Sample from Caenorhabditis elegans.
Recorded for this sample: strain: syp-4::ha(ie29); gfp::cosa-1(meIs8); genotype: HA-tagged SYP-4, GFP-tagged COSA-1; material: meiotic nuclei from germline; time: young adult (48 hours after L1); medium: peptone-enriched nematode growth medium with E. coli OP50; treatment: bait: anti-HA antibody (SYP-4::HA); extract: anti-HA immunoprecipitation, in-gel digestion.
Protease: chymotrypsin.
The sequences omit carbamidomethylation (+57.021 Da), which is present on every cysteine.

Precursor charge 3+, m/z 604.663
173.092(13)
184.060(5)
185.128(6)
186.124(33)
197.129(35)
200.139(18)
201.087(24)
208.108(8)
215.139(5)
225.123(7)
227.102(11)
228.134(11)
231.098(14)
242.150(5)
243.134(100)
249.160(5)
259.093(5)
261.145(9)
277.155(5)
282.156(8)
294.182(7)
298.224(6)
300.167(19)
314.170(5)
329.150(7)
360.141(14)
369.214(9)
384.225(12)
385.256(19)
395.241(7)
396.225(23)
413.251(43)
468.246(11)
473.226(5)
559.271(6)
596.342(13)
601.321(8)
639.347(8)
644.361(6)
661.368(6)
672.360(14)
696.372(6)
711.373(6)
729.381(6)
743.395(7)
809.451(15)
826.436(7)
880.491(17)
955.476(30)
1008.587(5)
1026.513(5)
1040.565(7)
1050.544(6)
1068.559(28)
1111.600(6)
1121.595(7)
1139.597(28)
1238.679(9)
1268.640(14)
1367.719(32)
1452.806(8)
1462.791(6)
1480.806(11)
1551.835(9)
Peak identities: 261.145 y2, 186.124 b2, 300.167 b3, 413.251 b4, 639.347 b6, 696.372 b7, 809.451 b8, 880.491 b9, 1008.587 b10, 1238.679 b12, 1367.719 b13, 1480.806 b14, 1551.835 b15, 243.134 y2-18, 314.170 y3-18, 282.156 b3-18, 395.241 b4-18, 396.225 b4-17, 1462.791 b14-18, 385.256 a4, 1452.806 a14, 173.092 internal AE-28, 185.128 internal LA, 200.139 internal AK, 201.087 internal AE, 227.102 internal PE, 228.134 internal NL, 231.098 internal TE, 242.150 internal GLA, 259.093 internal EE, 360.141 internal TEE, 468.246 internal PEGLA, 473.226 internal TEEL, 596.342 internal PEGLAK
Peptide call: GKNLPEGLAKTEELAEL
Posterior probability: 0.99
Share of listed intensity explained: 64% | Cleavages seen: 12 of 16 | Neutral mass: 1810.967 Da | Order not shown by the fragments: G1-K2, P5-E6, T11-E12, E16-L17